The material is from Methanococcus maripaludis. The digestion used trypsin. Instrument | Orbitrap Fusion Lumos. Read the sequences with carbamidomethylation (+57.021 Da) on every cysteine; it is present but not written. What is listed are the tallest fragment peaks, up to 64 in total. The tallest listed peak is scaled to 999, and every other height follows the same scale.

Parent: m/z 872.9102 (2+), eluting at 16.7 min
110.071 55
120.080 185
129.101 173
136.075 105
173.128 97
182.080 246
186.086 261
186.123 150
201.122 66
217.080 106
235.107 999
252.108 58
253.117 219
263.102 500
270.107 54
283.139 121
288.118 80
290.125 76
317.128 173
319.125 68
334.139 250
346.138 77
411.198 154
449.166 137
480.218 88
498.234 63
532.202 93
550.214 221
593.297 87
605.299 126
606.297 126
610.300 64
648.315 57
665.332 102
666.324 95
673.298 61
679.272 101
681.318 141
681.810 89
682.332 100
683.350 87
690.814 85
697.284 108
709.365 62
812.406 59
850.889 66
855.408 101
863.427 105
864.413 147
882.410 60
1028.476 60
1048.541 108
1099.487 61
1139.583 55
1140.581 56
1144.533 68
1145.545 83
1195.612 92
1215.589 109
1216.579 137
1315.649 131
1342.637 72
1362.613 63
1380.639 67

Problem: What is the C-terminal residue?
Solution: That is tyrosine (Y).

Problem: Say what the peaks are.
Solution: 182.08 = y1 +Y, 253.12 = y2 +A, 863.43 = y8, 1048.54 = y10 +GK, 1195.61 = y11 +F, 263.10 = b2 +DF, 334.14 = b3 +A, 449.17 = b4 +D, 550.21 = b5 +T, 697.28 = b6 +F, 532.20 = b5-18, 679.27 = b6-18, 681.81 = b13-17^2, 235.11 = a2, 173.13 = SL-28 internal, 186.09 = AN internal, 186.12 = GK internal, 201.12 = SL internal, 217.08 = DT internal, 270.11 = ADT-18 internal, 283.14 = PAN internal, 288.12 = ADT internal, 411.20 = PANQ internal, 498.23 = PANQS internal, 120.08 = immonium F, 136.08 = immonium Y

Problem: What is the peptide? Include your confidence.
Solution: {"DFADTFGKPANQSLAY": "very high, 99%"}

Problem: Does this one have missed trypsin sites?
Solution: No site was missed.

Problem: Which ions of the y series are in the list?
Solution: y1, y2, y8, y10 and y11.